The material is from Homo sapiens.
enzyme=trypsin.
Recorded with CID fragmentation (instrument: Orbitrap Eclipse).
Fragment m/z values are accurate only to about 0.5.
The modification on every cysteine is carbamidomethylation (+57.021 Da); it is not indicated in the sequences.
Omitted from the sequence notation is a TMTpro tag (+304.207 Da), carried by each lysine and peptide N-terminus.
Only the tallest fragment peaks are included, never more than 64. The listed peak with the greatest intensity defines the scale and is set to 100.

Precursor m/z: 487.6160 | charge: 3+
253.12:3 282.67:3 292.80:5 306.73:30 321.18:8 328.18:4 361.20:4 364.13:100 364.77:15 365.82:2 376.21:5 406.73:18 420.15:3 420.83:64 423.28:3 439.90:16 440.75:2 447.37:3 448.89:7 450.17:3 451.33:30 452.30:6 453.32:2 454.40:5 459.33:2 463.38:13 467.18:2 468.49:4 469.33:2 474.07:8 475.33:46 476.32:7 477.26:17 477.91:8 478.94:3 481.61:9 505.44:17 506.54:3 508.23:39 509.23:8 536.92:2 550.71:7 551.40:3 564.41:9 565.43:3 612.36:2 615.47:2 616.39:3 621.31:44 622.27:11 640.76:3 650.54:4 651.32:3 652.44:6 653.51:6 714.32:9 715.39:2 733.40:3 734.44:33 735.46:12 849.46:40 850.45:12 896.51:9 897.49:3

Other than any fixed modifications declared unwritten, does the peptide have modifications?
No modification to report.

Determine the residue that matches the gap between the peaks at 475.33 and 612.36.
gap=137.03; residue=histidine (H); residue mass=137.06

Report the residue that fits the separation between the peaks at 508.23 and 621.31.
The distance between the peaks is 113.08, which fits the residue mass of leucine or isoleucine (L/I), 113.08.

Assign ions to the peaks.
361.20 -> y2+, 508.23 -> y3+, 621.31 -> y4+, 734.44 -> y5+, 849.46 -> y6+, 376.21 -> b1+, 475.33 -> b2+, 612.36 -> b3+, 306.73 -> b3++, 364.13 -> b4++, 420.83 -> b5++, 477.26 -> b6++, 447.37 -> a2+, 481.61 -> prec-H2O+++, 476.32 -> b2+ iso1, 509.23 -> y3+ iso1, 622.27 -> y4+ iso1, 735.46 -> y5+ iso1, 850.45 -> y6+ iso1

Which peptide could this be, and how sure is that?
* AVHDLIFWR	0.99

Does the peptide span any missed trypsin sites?
Zero.

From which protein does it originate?
Isoform 3 of Reticulon-3 (RTN3, O95197-3), residues 47 to 55; number of other genes with the same peptide: 2.

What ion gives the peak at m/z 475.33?
The peak at m/z 475.33 belongs to b2+, i.e. the first 2 residues (AV), charge 1+.